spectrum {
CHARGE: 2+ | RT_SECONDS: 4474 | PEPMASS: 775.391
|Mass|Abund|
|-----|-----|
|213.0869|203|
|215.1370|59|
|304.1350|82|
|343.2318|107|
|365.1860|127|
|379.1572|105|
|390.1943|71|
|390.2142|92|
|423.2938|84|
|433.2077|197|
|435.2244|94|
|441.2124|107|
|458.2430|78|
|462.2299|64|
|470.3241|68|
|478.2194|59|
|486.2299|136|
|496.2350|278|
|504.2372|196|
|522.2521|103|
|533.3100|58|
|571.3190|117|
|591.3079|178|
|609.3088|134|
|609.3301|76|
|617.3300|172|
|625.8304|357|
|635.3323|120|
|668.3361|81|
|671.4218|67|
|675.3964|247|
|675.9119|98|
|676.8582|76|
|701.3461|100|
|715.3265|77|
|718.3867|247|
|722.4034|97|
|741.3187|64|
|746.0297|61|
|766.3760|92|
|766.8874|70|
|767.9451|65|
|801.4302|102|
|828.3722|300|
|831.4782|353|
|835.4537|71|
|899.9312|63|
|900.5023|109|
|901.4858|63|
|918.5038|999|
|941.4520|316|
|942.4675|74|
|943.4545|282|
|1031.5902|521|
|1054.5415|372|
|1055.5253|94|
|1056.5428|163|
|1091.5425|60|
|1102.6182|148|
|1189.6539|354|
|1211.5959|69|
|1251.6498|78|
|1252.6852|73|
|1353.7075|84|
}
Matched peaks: 441.2124 is y3 +MYK | 828.3722 is y6 +NC[Carbamidomethyl]L | 941.4520 is y7 +L | 1054.5415 is y8 +L | 625.8304 is y10^2 +PV | 213.0869 is b2 +[Delta:H(2)C(2)]-EG | 496.2350 is b5 +SPV | 609.3301 is b6 +L | 722.4034 is b7 +L | 617.3300 is y10-17^2 | 379.1572 is b4-18 | 478.2194 is b5-18 | 591.3079 is b6-18 | 1091.5425 is b10-18 | 766.3760 is precursor-18^2 | 766.8874 is precursor-17^2 | 423.2938 is internal PVLL
Ranking:
#1 [Delta:H(2)C(2)]-EGSPVLLNC[Carbamidomethyl]LMYK, probability 75%
Precursor neutral mass: 1548.767 Da

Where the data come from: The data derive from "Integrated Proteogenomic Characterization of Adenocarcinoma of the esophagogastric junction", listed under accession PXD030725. Sample organism: Homo sapiens. Proteins were cut into peptides with trypsin. Instrument used: autoflex.